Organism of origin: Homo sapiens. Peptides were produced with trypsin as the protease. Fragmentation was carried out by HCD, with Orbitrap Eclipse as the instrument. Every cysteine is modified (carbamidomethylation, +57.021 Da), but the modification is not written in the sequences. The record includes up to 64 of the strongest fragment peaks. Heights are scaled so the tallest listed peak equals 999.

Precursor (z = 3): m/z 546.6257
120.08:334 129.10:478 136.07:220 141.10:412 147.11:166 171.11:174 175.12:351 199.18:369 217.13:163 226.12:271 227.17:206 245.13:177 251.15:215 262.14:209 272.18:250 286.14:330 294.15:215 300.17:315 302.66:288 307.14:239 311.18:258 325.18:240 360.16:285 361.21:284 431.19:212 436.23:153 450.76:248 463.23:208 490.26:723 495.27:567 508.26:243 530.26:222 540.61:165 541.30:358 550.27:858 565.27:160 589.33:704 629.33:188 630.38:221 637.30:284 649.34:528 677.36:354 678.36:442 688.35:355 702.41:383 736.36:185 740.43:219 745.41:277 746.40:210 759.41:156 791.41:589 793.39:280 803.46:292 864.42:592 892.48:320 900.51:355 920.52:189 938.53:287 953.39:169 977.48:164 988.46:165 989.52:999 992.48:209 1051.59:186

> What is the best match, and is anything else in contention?
IHGQNVPFDAVVVDK, high

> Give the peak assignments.
immonium F at 120.08, y1-H2O at 129.10, y1 at 147.11, b2 at 251.15, y2 at 262.14, int(DAV) at 286.14, int(PFD) at 360.16, y3 at 361.21, int(PFDA) at 431.19, b4 at 436.23, y9^2 at 495.27, int(PFDAV) at 530.26, b5 at 550.27, int(PFDAVV) at 629.33, y6 at 630.38, b6 at 649.34, y7 at 745.41, b7 at 746.40, y8 at 892.48, y9 at 989.52
Apparently also in the isolation window: KVPQVSTPTLVEVSR, 3+, precursor 547.32. Ions: y1 at 175.12, y4 at 490.26, y5 at 589.33, y6 at 702.41, b7 at 740.43, y7 at 803.46, y8 at 900.51, b9 at 938.53